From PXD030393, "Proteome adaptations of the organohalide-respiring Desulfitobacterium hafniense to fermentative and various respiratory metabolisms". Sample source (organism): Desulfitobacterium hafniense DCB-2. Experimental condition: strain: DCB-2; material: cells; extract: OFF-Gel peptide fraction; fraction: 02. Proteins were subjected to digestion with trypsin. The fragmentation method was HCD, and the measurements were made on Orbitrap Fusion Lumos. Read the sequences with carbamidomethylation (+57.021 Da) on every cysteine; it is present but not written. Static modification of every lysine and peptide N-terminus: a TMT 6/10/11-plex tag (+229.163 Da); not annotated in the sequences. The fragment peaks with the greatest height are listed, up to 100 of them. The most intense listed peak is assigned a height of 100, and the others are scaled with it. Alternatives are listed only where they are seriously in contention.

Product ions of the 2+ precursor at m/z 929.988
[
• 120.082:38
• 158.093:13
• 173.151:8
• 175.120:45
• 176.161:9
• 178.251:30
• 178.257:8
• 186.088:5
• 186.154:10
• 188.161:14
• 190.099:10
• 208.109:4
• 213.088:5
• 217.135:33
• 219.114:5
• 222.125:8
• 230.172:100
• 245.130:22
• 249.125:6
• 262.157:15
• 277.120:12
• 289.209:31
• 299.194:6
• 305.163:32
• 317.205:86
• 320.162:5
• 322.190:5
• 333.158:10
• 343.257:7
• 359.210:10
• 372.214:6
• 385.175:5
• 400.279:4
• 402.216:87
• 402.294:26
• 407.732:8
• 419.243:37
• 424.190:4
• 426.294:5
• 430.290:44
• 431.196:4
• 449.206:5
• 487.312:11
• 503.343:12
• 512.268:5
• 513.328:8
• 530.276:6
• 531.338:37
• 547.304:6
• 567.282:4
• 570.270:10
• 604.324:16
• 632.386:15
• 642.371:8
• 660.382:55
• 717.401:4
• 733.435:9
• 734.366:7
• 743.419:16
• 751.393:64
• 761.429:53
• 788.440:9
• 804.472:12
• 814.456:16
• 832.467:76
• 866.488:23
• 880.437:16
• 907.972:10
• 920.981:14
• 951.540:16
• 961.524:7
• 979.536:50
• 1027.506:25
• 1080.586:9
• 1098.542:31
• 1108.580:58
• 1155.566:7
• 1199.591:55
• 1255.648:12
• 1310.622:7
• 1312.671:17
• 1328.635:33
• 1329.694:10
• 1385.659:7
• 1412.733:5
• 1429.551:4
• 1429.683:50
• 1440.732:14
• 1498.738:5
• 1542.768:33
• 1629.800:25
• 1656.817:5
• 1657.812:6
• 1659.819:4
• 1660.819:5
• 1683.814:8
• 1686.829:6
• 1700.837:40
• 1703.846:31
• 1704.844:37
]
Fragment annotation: 175.120 y1 +R, 322.190 y2 +F, 419.243 y3 +P, 547.304 y4 +Q, 604.324 y5 +G, 751.393 y6 +F, 880.437 y7 +E, 1027.506 y8 +F, 1098.542 y9 +A, 1199.591 y10 +T, 1328.635 y11 +E, 1429.683 y12 +T, 1542.768 y13 +L, 317.205 b1 +S, 430.290 b2 +L, 531.338 b3 +T, 660.382 b4 +E, 761.429 b5 +T, 832.467 b6 +A, 979.536 b7 +F, 1108.580 b8 +E, 1255.648 b9 +F, 1312.671 b10 +G, 1440.732 b11 +Q, 158.093 y1-NH3, 305.163 y2-NH3, 402.216 y3-NH3, 530.276 y4-NH3, 734.366 y6-NH3, 1310.622 y11-H2O, 513.328 b3-H2O, 642.371 b4-H2O, 743.419 b5-H2O, 814.456 b6-H2O, 961.524 b7-H2O, 289.209 a1, 402.294 a2, 503.343 a3, 632.386 a4, 733.435 a5, 804.472 a6, 951.540 a7, 1080.586 a8, 1412.733 a11, 920.981 precursor-H2O²⁺, 186.088 GQ internal, 217.135 PF-CO internal, 219.114 AF internal, 245.130 PF internal, 249.125 FE-CO internal, 277.120 FE internal, 320.162 TAF internal, 333.158 FGQ internal, 424.190 FEF internal, 449.206 ETAF internal, 120.082 imm F, 230.172 cleaved tag
Candidates: {"SLTETAFEFGQPFR": 0.99}
Mods: only the fixed ones; Chemical formula: C83[13C]4H128N19[15N]O25; Theoretical neutral mass: 1857.9464 Da; Share of listed intensity explained: 77%; Bond coverage: 13 of 13; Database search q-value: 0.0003; Source protein: Methyltransferase domain-containing protein (Dhaf_4259, B8FUJ4); Taxon: Desulfitobacterium hafniense; Measured neutral mass: 1857.961 Da; Peptide ends: one end was not made by the enzyme